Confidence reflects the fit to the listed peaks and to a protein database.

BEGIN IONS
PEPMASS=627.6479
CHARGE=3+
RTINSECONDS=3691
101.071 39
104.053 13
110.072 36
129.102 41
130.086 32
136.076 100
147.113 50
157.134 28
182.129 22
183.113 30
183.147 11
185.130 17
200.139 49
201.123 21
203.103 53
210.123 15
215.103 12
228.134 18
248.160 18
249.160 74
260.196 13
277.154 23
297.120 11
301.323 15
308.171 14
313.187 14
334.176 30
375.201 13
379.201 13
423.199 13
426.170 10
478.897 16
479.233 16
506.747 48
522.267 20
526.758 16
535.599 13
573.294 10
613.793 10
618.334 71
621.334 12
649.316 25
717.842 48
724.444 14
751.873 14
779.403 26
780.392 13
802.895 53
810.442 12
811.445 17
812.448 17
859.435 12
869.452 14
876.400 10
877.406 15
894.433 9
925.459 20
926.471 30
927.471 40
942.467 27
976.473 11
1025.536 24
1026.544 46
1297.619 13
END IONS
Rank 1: YLGLHGLDNRAYEMTK
ID confidence: very high, 99%
Monoisotopic mass: 1879.9251 Da
Precursor mass error: -1.7 ppm
Share of listed intensity explained: 44%
Bond coverage: 9 of 15
Organism: Mus musculus
Precursor neutral mass: 1879.922 Da
Order taken from the database: G6-D8, N9-E13
What each peak is:
104.053 → immonium M
110.072 → immonium H
129.102 → y1-H2O
130.086 → y1-NH3
136.076 → immonium Y
147.113 → y1
248.160 → y2
249.160 → a2
277.154 → b2
308.171 → int. GLH
334.176 → b3
379.201 → y3
423.199 → int. HGLD
506.747 → y8^2+
535.599 → y14^3+
573.294 → y15^3+
649.316 → y11^2+
717.842 → y12^2+
751.873 → b13^2+
802.895 → y14^2+
859.435 → y15^2+
869.452 → b8
1297.619 → y11

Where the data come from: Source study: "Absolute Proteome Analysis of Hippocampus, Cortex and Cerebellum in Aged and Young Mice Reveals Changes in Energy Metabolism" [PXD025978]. The biological source of the sample is Mus musculus. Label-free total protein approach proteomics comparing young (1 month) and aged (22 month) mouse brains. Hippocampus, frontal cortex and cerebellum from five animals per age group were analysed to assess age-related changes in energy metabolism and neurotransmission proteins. The sample: strain: C57BL/10J; extract: SDS lysate, MED FASP LysC and trypsin digest. Proteins were proteolysed with trypsin. The instrument in this experiment was Q Exactive HF; ions were fragmented by HCD.